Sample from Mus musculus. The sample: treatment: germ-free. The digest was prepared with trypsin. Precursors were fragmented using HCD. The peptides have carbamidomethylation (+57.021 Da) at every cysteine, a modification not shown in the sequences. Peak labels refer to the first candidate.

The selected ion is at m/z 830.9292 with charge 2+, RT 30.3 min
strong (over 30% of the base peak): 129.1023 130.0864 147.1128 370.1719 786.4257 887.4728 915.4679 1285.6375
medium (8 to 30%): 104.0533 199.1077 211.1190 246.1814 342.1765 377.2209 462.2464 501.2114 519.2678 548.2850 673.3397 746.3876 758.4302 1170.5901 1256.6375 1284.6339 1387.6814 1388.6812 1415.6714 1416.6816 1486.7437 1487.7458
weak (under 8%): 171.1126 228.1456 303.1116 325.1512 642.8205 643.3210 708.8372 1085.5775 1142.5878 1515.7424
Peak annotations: 147.1128: y1; 246.1814: y2; 377.2209: y3; 548.2850: y5; 746.3876: y7; 1142.5878: y11; 228.1456: b2; 462.2464: b4; 519.2678: b5; 673.3397: b7; 786.4257: b8; 915.4679: b9; 1170.5901: b12; 1284.6339: b13; 642.8205: b13++; 1415.6714: b14; 129.1023: y1-H2O; 130.0864: y1-NH3; 1416.6816: y14-NH3; 211.1190: b2-NH3; 758.4302: a8; 887.4728: a9; 1256.6375: a13; 1387.6814: a14; 171.1126: internal GI; 199.1077: internal PT; 303.1116: internal GNM; 370.1719: internal PTGN; 501.2114: internal PTGNM; 104.0533: imm M; 643.3210: b13++ M+1; 1285.6375: b13 M+1; 1388.6812: a14 M+1
Leading candidate: ARAYGPGIEPTGNMVK
Reliability: 0.99
Molecular formula: C72H117N21O22S; Calculated monoisotopic mass: 1659.8403 Da; Precursor error: +2.1 ppm; Bond coverage: 11 of 15; Protein: Filamin-A (Flna, Q8BTM8); Residues: 284-299; Observed mass: 1659.844 Da